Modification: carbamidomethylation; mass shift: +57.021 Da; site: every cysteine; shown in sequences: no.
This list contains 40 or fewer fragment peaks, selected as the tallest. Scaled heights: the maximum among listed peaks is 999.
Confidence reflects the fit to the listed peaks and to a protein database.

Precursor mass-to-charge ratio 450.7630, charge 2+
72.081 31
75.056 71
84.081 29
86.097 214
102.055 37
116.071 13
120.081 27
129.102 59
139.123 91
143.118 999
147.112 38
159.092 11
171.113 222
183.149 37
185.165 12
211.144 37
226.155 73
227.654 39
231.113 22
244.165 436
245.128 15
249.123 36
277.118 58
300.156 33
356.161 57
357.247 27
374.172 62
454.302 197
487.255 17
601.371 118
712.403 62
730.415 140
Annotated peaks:
147.112 y1+
244.165 y2+
357.247 y3+
454.302 y4+
227.654 y4++
601.371 y5+
730.415 y6+
171.113 b2+
300.156 b3+
129.102 y1-H2O+
226.155 y2-H2O+
712.403 y6-H2O+
143.118 a2+
183.149 int(PL-CO)
211.144 int(PL)
245.128 int(FP)
249.123 int(EF-CO)
277.118 int(EF)
356.161 int(EFP-H2O)
374.172 int(EFP)
487.255 int(IEFP)
84.081 imm K-NH3
86.097 imm L/I
102.055 imm E
120.081 imm F
Best hit: GIEFPLPK, probability 0.99
Elemental formula: C44H69N9O11
Calculated mass: 899.5117 Da
Intensity explained: 92%
Cleavages seen: 6 of 7
Measured neutral mass: 899.511 Da
Cleavage: one end was not made by the enzyme
Residues the ladder does not order: G1-I2

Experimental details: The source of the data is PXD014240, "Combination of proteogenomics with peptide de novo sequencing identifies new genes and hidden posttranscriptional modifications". Source organism: Sordaria macrospora. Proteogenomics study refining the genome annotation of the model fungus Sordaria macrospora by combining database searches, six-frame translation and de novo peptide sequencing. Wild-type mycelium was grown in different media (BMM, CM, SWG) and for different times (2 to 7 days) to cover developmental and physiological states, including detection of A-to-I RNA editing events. Sample conditions: strain: R19027 (wild type); genotype: wild type; genome: PRJNA391581; material: mycelium; time: 7 days; medium: BMM liquid medium; method: trypsin digestion, pH 8. Enzyme used for proteolysis: trypsin.